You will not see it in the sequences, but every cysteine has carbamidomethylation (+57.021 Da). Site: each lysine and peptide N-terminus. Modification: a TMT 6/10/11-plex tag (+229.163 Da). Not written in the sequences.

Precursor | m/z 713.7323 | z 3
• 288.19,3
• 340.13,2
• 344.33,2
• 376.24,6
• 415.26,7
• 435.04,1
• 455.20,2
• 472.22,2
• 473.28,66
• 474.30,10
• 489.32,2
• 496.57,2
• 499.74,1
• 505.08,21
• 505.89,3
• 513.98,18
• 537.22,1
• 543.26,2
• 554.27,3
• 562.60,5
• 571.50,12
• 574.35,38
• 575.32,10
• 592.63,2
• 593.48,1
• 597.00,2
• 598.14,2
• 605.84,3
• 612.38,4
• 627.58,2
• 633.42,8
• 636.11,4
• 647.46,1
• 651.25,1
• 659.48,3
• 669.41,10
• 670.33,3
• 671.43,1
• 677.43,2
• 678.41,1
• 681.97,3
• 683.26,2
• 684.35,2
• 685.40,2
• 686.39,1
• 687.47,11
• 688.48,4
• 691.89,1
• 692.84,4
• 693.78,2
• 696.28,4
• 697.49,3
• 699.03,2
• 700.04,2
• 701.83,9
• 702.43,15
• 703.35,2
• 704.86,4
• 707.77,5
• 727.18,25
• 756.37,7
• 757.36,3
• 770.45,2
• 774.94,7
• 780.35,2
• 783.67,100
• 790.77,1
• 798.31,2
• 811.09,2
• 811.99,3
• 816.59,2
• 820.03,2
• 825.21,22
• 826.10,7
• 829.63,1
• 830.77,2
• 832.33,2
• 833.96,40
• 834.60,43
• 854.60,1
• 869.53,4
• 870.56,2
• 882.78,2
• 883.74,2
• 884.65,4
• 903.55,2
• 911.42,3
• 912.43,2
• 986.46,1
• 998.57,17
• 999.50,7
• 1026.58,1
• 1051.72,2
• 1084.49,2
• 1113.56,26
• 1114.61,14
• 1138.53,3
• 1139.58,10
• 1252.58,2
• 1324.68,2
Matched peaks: y1+ +K (376.24); y2+ +P (473.28); y3+ +T (574.35); y4+ +L (687.47); y7+ +PNQ (1026.58); y7++ (513.98); y8++ +D (571.50); b2+ +NA (415.26); b5+ +PPF (756.37); b6+ +L (869.53); b7+ +E (998.57); b8+ +D (1113.56); b9++ +P (605.84); b10+ +N (1324.68); b11++ +Q (727.18); b12++ +L (783.67); b13++ +T (833.96); y4-H2O+ (669.41); b13-H2O++ (825.21); y2+ M+1 (474.30); y3+ M+1 (575.32); y4-H2O+ M+1 (670.33); y4+ M+1 (688.48); b5+ M+1 (757.36); b6+ M+1 (870.56); b7+ M+1 (999.50); b8+ M+1 (1114.61)
ID: NAPPFLEDPNQLTPK (0.99)
PTMs: only the fixed ones
Precursor mass error: -1.3 ppm
Intensity explained: 64%
Source protein: Translocase of inner mitochondrial membrane 17b (Timm17b, A0A8J8XD91)
Location: 170-184
Species: Rattus norvegicus
Precursor neutral mass: 2138.175 Da
Stretches of unproven order: N1-A2, P3-F5

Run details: The sample was taken from Rattus norvegicus. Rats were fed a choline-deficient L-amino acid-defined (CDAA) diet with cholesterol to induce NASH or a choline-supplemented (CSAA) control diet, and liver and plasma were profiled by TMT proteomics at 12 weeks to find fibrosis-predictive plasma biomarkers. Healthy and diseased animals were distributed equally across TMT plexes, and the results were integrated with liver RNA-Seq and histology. Sample conditions: strain: Han Wistar (RjHan:WI); time: 12 weeks on diet; diet: CDAA and CSAA animals mixed in one TMT plex. The enzyme used for digestion was trypsin. Instrument = Orbitrap Fusion Lumos; fragmentation = CID. Fragments were measured at unit resolution, so match them within 0.5 m/z.